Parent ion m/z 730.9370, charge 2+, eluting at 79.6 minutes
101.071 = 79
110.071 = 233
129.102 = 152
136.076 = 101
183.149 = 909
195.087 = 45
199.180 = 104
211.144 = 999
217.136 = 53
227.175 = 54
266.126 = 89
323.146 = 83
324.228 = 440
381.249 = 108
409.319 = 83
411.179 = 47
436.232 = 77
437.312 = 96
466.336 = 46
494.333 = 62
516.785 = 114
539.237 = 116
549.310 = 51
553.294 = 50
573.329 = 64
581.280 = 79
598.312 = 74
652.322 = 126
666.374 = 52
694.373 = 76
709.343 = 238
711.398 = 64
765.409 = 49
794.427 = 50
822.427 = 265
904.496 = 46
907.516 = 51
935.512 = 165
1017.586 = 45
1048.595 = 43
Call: LPILGICLGHQLIA
Posterior probability: 0.50
Next best: none of these (prob. 0.50)
Observed mass: 1459.859 Da
Matched peaks: immonium Q 101.071 | immonium H 110.071 | a2 183.149 | internal GH 195.087 | internal IL-CO 199.180 | b2 211.144 | internal IL 227.175 | internal HQ 266.126 | internal GHQ 323.146 | b3 324.228 | internal PILG 381.249 | a4 409.319 | internal CLGH 411.179 | internal LGHQ 436.232 | b4 437.312 | a5 466.336 | b5 494.333 | b11(2+) 573.329 | b10 1017.586

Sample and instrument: The sample under study is from Methanocaldococcus jannaschii. Protease for the digest: trypsin. Spectra were acquired on Q Exactive HF.